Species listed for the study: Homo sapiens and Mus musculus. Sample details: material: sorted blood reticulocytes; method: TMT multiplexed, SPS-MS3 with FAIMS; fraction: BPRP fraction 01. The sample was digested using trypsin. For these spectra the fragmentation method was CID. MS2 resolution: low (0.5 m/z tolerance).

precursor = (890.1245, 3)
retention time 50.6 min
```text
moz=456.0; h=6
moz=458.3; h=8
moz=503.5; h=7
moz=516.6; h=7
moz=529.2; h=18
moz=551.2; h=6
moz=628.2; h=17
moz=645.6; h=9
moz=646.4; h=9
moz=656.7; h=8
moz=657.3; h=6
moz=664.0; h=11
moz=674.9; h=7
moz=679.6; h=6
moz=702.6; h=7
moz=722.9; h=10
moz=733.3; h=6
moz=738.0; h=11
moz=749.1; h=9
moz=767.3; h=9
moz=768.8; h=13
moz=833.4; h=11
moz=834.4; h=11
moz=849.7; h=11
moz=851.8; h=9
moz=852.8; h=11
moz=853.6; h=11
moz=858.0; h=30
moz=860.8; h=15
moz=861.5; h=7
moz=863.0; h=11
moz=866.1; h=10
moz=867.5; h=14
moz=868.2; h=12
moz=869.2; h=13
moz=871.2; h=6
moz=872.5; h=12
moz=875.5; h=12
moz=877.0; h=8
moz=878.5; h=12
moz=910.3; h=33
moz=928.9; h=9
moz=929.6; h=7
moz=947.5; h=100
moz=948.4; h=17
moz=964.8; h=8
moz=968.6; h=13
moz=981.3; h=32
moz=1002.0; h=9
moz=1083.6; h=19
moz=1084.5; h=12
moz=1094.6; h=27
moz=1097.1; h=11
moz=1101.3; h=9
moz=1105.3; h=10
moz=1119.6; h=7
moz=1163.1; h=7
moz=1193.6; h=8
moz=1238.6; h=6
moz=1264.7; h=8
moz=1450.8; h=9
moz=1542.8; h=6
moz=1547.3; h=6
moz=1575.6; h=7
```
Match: (tmt)-MVTGDTLPSSGEAVLAGHNVAQER (firm)
Formula: C109[13C]4H187N32[15N]O39S
Explained intensity: 39%
Backbone bonds with an ion: 10 of 23
Protein's organism: Mus musculus
Peak identities:
y8^2	456.0
b5	733.3
y17^2	861.5
y8	910.3
b7-H2O	929.6
b7	947.5
b7 13C	948.4
y19^2	968.6
y9	981.3
b20^2	1083.6
y10	1094.6
y22^2	1105.3
y11	1193.6
b23-H2O^2	1238.6
y12	1264.7
y14	1450.8